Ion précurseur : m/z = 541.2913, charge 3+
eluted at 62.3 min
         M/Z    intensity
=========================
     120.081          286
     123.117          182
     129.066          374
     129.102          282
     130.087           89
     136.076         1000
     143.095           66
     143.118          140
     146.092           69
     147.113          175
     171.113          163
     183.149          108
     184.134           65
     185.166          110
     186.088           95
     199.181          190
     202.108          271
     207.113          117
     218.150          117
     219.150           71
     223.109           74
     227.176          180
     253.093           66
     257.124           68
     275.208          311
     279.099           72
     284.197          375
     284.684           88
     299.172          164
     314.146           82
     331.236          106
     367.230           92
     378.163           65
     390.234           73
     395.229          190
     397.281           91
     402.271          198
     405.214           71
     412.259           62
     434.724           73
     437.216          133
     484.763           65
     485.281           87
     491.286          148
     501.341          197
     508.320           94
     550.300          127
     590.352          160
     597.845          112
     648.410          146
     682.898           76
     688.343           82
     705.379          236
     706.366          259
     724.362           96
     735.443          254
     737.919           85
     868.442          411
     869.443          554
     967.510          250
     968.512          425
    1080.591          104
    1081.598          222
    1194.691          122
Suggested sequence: IAHDISSYSFVALAK
Reliability: secure, 99%
Calculated monoisotopic mass: 1620.8512 Da
Intensity explained: 38%
Bonds covered: 10 of 14
Order taken from the database: I1-D4
Assigned peaks: 147.11 y1, 218.15 y2, 331.24 y3, 402.27 y4, 501.34 y5, 648.41 y6, 735.44 y7, 437.22 b4, 550.30 b5, 724.36 b7, 129.10 y1-H2O, 130.09 y1-NH3, 968.51 y9-NH3, 484.76 y9-NH3(2+), 284.20 int VAL, 405.21 int SFVA, 120.08 immonium F, 136.08 immonium Y
Probable co-eluting peptide: GAQGILLVYDVTDKK (3+), giving 129.07 b2, 257.12 b3, 275.21 y2, 314.15 b4, 390.23 y3, 491.29 y4, 590.35 y5, 705.38 y6, 868.44 y7, 967.51 y8, 1080.59 y9

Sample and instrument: Cleavage enzyme: trypsin. Peptides were fragmented with HCD and the spectra were recorded on Q Exactive HF-X.